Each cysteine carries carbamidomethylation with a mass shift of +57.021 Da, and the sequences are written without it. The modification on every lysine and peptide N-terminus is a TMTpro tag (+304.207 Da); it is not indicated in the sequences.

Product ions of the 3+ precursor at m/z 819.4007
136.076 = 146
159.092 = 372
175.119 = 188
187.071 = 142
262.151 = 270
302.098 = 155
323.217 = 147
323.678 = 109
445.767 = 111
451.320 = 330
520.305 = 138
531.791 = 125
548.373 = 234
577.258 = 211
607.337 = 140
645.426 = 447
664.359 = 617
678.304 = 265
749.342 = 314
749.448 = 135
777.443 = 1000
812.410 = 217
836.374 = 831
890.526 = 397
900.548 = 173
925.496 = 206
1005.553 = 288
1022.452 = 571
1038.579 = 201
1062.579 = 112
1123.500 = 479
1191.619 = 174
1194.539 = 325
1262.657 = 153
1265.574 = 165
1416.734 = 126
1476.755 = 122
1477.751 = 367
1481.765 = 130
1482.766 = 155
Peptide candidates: {"SQSGILDGEAATWSATGEESR": "near certain"}
Explained intensity: 70%
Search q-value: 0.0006
Species: Mus musculus
Neutral mass: 2455.180 Da
Peaks accounted for: 777.443 (b5), 836.374 (y8), 664.359 (b4), 1022.452 (y9), 1123.500 (y10), 890.526 (b6), 159.092 (imm W), 1194.539 (y11), 749.342 (y7), 1005.553 (b7), 262.151 (y2), 678.304 (y6), 577.258 (y5), 175.119 (y1), 1191.619 (b9), 1265.574 (y12), 302.098 (int. DGE), 1262.657 (b10), 187.071 (int. GE), 607.337 (b3), 520.305 (b2), 749.448 (a5), 1416.734 (b12-H2O), 1062.579 (b8)

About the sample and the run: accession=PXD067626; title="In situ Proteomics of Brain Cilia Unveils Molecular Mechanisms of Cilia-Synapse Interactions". Origin (species): Mus musculus. The protease here was trypsin. Peptide fragmentation: HCD.